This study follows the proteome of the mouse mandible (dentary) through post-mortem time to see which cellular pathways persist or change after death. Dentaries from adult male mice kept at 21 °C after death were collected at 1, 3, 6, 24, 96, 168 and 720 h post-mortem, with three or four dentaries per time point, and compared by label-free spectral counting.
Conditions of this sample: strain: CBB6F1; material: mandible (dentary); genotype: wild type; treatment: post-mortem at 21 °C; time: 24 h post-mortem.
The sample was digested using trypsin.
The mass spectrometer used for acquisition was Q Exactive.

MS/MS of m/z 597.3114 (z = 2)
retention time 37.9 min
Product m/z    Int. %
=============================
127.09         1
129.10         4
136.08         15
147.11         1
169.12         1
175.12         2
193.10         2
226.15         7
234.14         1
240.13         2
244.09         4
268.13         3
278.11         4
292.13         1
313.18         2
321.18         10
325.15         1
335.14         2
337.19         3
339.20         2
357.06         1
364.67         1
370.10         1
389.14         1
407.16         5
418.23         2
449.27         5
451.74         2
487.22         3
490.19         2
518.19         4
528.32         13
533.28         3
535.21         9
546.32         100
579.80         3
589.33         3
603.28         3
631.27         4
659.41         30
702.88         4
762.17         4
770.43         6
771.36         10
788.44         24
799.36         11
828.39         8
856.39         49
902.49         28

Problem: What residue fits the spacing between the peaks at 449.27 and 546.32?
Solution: Measured gap 97.05 versus residue mass 97.05: a match to proline (P).

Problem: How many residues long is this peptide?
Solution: Residues: 11.

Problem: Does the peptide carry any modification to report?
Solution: No.

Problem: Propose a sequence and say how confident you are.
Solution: AGYNEIPKSSK
P(correct): 0.99

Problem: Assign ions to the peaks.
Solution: 147.11 -> y1 | 234.14 -> y2 | 321.18 -> y3 | 449.27 -> y4 | 546.32 -> y5 | 659.41 -> y6 | 788.44 -> y7 | 902.49 -> y8 | 451.74 -> y8²⁺ | 533.28 -> y9²⁺ | 292.13 -> b3 | 535.21 -> b5 | 129.10 -> y1-H2O | 528.32 -> y5-H2O | 770.43 -> y7-H2O | 389.14 -> b4-NH3 | 518.19 -> b5-NH3 | 631.27 -> b6-NH3 | 226.15 -> int PK | 244.09 -> int NE | 278.11 -> int YN | 313.18 -> int PKS | 407.16 -> int YNE | 136.08 -> imm Y

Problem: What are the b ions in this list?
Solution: b3 and b5.

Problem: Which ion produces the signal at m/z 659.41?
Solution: The annotation at m/z 659.41 is y6, which stands for the last 6 residues (IPKSSK), charge 1+.